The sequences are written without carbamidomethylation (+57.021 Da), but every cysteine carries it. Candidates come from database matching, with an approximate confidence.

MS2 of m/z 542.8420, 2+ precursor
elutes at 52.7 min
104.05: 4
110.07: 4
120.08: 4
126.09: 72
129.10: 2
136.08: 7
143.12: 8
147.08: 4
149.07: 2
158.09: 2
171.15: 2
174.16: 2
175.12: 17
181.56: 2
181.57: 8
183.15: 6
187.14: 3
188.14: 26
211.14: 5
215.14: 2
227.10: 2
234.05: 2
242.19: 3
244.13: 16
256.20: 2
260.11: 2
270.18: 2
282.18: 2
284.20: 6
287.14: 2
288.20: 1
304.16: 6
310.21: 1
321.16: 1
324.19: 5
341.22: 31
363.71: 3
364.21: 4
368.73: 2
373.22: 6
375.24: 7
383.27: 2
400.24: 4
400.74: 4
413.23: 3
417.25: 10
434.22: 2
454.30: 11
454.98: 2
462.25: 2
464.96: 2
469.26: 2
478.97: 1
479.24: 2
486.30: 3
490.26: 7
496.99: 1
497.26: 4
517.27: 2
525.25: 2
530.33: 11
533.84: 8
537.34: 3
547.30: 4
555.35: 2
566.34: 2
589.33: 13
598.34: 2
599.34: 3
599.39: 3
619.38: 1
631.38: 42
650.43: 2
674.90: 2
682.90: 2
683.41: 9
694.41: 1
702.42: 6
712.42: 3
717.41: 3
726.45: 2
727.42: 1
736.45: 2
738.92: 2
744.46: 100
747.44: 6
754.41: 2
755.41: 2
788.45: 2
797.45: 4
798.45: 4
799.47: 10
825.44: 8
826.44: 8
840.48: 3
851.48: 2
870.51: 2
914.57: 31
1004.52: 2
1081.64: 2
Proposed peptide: K[+42.0106]K[+42.0106]LTLLER
Chance of being right: 90%
Chemical formula: C49H89N13O14 | Intensity explained: 57% | Bond coverage: 7 of 7 | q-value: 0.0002 | Precursor neutral mass: 1083.669 Da
Fragment assignments: 744.46 = y6+ | 126.09 = Imm-K(ac)-NH3 | 631.38 = y5+ | 914.57 = y7+ | 341.22 = b2+ | 175.12 = y1+ | 454.30 = b3+ | 530.33 = y4+ | 417.25 = y3+ | 533.84 = precursor-H2O++ | 143.12 = a1+ | 284.20 = int(K[+42.0106]L) | 304.16 = y2+ | 324.19 = b2-NH3+ | 187.14 = int(LT-CO) | 537.34 = b4-H2O+ | 555.35 = b4+ | 158.09 = y1-NH3+ | 726.45 = y6-H2O+ | 256.20 = int(K[+42.0106]L-CO) | 650.43 = b5-H2O+ | 215.14 = int(LT) | 287.14 = y2-NH3+

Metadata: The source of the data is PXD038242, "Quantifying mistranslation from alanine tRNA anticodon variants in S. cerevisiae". The sample was taken from Saccharomyces cerevisiae. Experimental condition: material: cells; medium: medium lacking leucine and uracil. The protein sample was treated with trypsin for digestion. Mass spectrometer Orbitrap Eclipse, fragmentation HCD.